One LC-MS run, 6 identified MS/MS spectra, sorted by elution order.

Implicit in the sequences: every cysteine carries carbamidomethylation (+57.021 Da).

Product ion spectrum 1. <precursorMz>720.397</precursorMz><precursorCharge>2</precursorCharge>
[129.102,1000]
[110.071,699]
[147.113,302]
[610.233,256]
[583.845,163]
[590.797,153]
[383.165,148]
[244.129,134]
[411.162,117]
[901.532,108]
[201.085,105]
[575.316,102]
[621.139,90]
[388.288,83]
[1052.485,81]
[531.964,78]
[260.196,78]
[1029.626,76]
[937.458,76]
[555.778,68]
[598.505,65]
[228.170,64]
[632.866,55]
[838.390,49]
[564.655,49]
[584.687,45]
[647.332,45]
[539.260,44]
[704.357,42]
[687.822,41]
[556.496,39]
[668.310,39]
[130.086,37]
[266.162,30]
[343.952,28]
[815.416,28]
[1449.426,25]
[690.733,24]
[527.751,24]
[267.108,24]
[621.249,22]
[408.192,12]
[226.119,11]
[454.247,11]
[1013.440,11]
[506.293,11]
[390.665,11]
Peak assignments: 147.113: y1 +K | 260.196: y2 +I | 388.288: y3 +K | 901.532: y8 | 1029.626: y9 +K | 583.845: y10++ +H | 411.162: b4 | 539.260: b5 +K | 668.310: b6 +E | 838.390: b8 +GI | 937.458: b9 +V | 1052.485: b10 +D | 590.797: b11++ +K | 647.332: b12++ +I | 129.102: y1-H2O | 130.086: y1-NH3 | 383.165: a4 | 244.129: internal DK | 266.162: internal HK | 267.108: internal EH | 110.071: imm H
Match: SGEHKEGIVDKIK
Probability: 0.99
Molecular formula: C62H106N18O21
Explained intensity: 73%
Bond coverage: 9 of 12
Taxon: Arabidopsis thaliana

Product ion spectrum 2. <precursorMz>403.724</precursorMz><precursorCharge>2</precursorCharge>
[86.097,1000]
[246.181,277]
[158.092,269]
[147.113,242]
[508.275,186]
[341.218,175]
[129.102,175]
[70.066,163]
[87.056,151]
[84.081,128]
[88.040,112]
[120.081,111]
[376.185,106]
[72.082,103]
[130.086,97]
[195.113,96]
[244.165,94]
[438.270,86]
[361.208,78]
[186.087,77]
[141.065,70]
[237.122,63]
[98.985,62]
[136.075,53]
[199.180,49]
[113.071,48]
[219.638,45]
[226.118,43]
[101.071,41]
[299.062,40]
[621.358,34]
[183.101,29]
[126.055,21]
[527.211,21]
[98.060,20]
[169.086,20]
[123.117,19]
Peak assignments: 147.113: y1 +K | 246.181: y2 +V | 361.208: y3 +D | 508.275: y4 +F | 621.358: y5 +L | 186.087: b2 +NA | 129.102: y1-H2O | 130.086: y1-NH3 | 87.056: a1 | 158.092: a2 | 376.185: internal LFD | 72.082: imm V | 84.081: imm K-NH3 | 86.097: imm L/I | 88.040: imm D | 120.081: imm F
Match: NALFDVK
Probability: 0.99
Molecular formula: C37H59N9O11
Explained intensity: 71%
Bond coverage: 5 of 6

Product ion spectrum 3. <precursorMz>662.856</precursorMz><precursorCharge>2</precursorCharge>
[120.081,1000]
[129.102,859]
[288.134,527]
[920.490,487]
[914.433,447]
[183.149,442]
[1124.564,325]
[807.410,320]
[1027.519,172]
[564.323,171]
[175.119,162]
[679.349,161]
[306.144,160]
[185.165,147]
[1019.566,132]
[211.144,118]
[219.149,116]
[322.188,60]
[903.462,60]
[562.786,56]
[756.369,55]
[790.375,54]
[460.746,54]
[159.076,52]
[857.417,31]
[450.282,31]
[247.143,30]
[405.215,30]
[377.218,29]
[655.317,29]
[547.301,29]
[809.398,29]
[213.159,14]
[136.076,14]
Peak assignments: 175.119: y1 +R | 322.188: y2 +F | 450.282: y3 +K | 564.323: y4 +N | 679.349: y5 +D | 807.410: y6 +Q | 920.490: y7 +L | 460.746: y7++ | 1019.566: y8 +V | 159.076: b2 +GT | 306.144: b3 +F | 405.215: b4 +V | 547.301: y4-NH3 | 790.375: y6-NH3 | 903.462: y7-NH3 | 288.134: b3-H2O | 857.417: b8-H2O | 377.218: a4 | 185.165: internal VL-CO | 213.159: internal VL | 219.149: internal FV-CO | 247.143: internal FV | 120.081: imm F
Match: GTFVLQDNKFR
Probability: 0.99
Molecular formula: C60H93N17O17
Explained intensity: 60%
Bond coverage: 9 of 10

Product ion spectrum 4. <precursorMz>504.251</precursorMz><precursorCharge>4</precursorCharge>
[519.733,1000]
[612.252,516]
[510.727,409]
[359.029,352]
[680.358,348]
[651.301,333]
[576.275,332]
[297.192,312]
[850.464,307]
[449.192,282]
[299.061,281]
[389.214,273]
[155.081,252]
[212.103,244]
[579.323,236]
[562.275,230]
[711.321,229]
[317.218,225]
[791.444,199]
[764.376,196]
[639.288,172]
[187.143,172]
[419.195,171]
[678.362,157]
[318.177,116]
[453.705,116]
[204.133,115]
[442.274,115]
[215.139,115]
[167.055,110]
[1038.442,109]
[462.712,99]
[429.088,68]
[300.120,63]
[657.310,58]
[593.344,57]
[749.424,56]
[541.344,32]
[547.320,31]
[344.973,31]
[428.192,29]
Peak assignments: 318.177: y3 +GNK | 389.214: y4 +A | 651.301: y6 +MM | 764.376: y7 +I | 419.195: b7++ | 462.712: b8++ +S | 519.733: b9++ +N | 576.275: b10++ +I | 453.705: b8-H2O++ | 510.727: b9-H2O++ | 215.139: a2
Match: ELRDHADSNIVIMMAGNK
Probability: 0.90
Molecular formula: C83H140N26O28S2
Explained intensity: 37%
Bond coverage: 8 of 17
Likely interfering peptide: GPGLFTDIGK (2+, m/z 502.77): 155.081: b2 | 204.133: y2 | 212.103: b3 | 317.218: y3 | 680.358: y6 | 850.464: y8

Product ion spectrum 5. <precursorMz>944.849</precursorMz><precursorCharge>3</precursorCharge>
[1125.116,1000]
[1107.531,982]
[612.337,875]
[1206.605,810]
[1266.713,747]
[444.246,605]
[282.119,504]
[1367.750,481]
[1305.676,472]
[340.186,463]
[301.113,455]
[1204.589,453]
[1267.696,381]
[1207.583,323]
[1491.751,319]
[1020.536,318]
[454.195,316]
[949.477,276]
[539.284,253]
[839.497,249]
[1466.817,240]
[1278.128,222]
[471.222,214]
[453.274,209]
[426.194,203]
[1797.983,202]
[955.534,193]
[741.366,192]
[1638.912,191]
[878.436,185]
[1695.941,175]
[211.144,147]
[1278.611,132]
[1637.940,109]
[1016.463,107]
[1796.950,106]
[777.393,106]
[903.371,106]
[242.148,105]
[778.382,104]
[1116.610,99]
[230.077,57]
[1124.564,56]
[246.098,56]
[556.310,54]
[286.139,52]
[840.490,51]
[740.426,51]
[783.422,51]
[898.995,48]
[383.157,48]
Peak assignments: 444.246: y4 | 612.337: y6 +PA | 740.426: y7 +K | 839.497: y8 +V | 1266.713: y12 | 1367.750: y13 +T | 1466.817: y14 +V | 1638.912: y16 +TA | 1695.941: y17 +G | 1796.950: y18 +T | 898.995: y18++ | 955.534: y19++ +L | 1125.116: y22++ +PLE | 242.148: b3 +GLA | 471.222: b5 +ND | 1116.610: y22-NH3++ | 454.195: b5-NH3 | 211.144: internal LP | 230.077: internal ND | 286.139: internal TPS | 301.113: internal AND | 340.186: internal PLE | 453.274: internal LPLE
Match: GLANDLPLELTGTAVTPSKDVKPAPEAK
Probability: 0.99
Molecular formula: C125H210N32O42
Explained intensity: 50%
Bond coverage: 14 of 27
Taxon: Arabidopsis thaliana

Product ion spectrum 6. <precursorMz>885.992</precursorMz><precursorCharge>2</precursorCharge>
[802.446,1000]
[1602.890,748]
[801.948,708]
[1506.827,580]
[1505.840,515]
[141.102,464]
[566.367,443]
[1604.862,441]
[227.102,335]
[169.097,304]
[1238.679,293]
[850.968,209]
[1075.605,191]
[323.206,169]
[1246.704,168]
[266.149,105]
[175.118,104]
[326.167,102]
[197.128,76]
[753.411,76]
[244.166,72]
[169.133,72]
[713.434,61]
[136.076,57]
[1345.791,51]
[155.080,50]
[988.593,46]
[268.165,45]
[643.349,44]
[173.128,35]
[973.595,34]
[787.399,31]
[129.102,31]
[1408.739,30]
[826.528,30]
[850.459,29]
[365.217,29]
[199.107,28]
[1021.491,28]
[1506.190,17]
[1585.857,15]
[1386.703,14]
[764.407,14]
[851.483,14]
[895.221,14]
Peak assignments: 175.118: y1 +R | 988.593: y10 | 1075.605: y11 +S | 1238.679: y12 +Y | 1505.840: y15 +PGL | 753.411: y15++ | 1602.890: y16 +P | 801.948: y16++ | 850.459: y17++ +P | 169.097: b2 +AP | 266.149: b3 +P | 1585.857: y16-NH3 | 1408.739: b15-H2O | 141.102: a2 | 155.080: internal PG | 268.165: internal PGL | 365.217: internal PPGL | 136.076: imm Y | 802.446: y16++ iso1
Match: APPPGLYSGTSTLALVAR
Probability: 0.90
Molecular formula: C80H131N21O24
Explained intensity: 61%
Bond coverage: 7 of 17

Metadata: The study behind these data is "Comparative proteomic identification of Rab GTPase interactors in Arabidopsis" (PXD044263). The sample is from Arabidopsis thaliana. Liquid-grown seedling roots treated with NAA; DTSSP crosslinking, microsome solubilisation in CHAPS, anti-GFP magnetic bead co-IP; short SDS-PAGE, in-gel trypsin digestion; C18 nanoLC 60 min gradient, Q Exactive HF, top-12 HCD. The sample: strain: Col-0; material: roots; treatment: naphthyl acetic acid; dose: 5 µM; time: 3 days after treatment (17 days growth); medium: 0.3x Murashige and Skoog, 1% sucrose, liquid; extract: anti-GFP co-immunoprecipitation of crosslinked microsomes. Protein digestion was performed with trypsin.